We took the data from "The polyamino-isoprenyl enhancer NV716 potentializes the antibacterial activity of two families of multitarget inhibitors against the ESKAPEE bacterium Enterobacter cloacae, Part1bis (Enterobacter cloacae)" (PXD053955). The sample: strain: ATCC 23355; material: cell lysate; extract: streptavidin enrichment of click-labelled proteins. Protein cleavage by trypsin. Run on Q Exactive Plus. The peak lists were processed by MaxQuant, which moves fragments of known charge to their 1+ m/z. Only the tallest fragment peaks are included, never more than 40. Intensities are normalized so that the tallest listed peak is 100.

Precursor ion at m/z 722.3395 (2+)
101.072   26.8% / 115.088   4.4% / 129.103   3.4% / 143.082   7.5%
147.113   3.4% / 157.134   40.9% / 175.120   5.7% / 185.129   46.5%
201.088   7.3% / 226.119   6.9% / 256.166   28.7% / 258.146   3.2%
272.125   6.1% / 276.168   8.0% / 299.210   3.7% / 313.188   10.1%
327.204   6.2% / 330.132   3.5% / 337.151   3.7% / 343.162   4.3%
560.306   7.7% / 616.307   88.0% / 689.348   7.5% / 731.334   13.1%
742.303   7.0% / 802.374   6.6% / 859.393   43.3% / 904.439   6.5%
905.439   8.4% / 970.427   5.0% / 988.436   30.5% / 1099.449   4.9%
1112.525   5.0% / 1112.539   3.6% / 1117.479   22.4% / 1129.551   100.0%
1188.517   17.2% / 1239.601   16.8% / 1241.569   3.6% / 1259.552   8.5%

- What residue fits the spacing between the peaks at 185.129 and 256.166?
  The spacing of 71.037 matches alanine (A), whose residue mass is 71.037.

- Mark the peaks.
  internal AA-CO = 115.088 | internal AA = 143.082 | a2 = 157.134 | y1 = 175.120 | b2 = 185.129 | internal AE = 201.088 | b3 = 256.166 | internal AAE = 272.125 | y2 = 276.168 | a4 = 299.210 | b4 = 327.204 | internal AEE = 330.132 | y5 = 616.307 | y6 = 731.334 | y7 = 802.374 | y8 = 859.393 | y9-H2O = 970.427 | y9 = 988.436 | y10 = 1117.479 | y11 = 1188.517 | y12 = 1259.552

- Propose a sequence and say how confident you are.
  ALAAEEGADPNETR
Posterior probability: 99%

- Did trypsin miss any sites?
  It has none.

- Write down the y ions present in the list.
  y1, y2, y5, y6, y7, y8, y9, y10, y11 and y12.

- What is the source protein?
  Flavocytochrome c (DM877_26365, A0A4Q2E166), residues 467 to 480 (other genes whose proteins hold it: 1).

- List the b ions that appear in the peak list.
  b2, b3 and b4.